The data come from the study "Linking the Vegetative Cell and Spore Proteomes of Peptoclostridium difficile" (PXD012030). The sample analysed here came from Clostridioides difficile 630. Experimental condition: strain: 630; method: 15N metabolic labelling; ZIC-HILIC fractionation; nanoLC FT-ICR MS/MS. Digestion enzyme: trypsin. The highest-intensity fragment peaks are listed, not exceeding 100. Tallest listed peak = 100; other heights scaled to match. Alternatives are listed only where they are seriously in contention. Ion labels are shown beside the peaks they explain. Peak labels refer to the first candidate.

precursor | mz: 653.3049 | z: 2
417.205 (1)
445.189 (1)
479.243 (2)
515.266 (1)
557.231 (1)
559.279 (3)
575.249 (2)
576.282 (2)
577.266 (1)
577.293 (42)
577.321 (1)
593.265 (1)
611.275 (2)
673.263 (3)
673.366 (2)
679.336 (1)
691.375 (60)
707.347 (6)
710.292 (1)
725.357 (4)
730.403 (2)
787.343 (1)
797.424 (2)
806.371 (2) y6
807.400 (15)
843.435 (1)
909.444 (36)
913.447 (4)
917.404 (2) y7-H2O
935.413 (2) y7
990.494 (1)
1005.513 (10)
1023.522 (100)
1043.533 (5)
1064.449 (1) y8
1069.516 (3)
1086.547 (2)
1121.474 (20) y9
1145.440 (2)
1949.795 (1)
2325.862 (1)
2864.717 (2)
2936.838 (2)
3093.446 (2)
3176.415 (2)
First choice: AIGEELEEEMR
Assignment confidence: very likely
Matched intensity: 8%; Protein's organism: Clostridioides difficile; Precursor neutral mass: 1304.595 Da; Order not fixed by the main ion series: A1-I2, L6-R11